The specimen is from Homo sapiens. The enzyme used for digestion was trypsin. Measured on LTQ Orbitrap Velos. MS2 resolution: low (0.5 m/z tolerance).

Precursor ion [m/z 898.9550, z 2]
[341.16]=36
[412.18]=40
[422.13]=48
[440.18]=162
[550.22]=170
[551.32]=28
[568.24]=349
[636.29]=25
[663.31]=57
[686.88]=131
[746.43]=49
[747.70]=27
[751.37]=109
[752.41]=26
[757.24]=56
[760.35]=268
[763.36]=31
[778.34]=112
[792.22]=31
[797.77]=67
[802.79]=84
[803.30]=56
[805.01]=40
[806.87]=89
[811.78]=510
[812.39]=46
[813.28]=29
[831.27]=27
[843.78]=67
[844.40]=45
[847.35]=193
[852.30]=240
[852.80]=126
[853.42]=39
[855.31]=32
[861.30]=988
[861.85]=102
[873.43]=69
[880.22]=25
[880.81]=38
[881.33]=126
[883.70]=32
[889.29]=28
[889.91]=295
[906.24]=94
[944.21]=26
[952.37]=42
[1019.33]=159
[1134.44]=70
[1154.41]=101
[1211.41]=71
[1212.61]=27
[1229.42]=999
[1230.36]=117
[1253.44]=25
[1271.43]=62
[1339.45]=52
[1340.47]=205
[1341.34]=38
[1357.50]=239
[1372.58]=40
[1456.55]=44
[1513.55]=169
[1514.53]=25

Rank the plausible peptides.
  SPVGVQPILNEHTFCVG [high, 99%]

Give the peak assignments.
341.16 b4 | 412.18 a5 | 422.13 b5-H2O | 440.18 b5 | 550.22 b6-H2O | 551.32 b6-H2O 13C | 568.24 b6 | 663.31 y6 | 686.88 b13^2+ | 757.24 y14^2+ | 760.35 b8-H2O | 778.34 b8 | 792.22 y7 | 802.79 b15-H2O^2+ | 806.87 y15^2+ | 811.78 b15^2+ | 855.31 y16^2+ | 861.30 b16^2+ | 873.43 b9-H2O | 889.29 y8-NH3 | 889.91 parent-H2O^2+ | 906.24 y8 | 1019.33 y9 | 1134.44 b11 | 1211.41 y11-H2O | 1212.61 y11-H2O 13C | 1229.42 y11 | 1230.36 y11 13C | 1271.43 b12 | 1339.45 y12-H2O | 1340.47 y12-NH3 | 1341.34 y12-NH3 13C | 1357.50 y12 | 1372.58 b13 | 1456.55 y13 | 1513.55 y14 | 1514.53 y14 13C

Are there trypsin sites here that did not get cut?
No site was missed.

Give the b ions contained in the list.
b4, b5, b6, b8, b11, b12, b13, b15 and b16.

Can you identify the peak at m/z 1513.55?
The annotation at m/z 1513.55 is y14, which stands for the last 14 residues (GVQPILNEHTFCVG), charge 1+.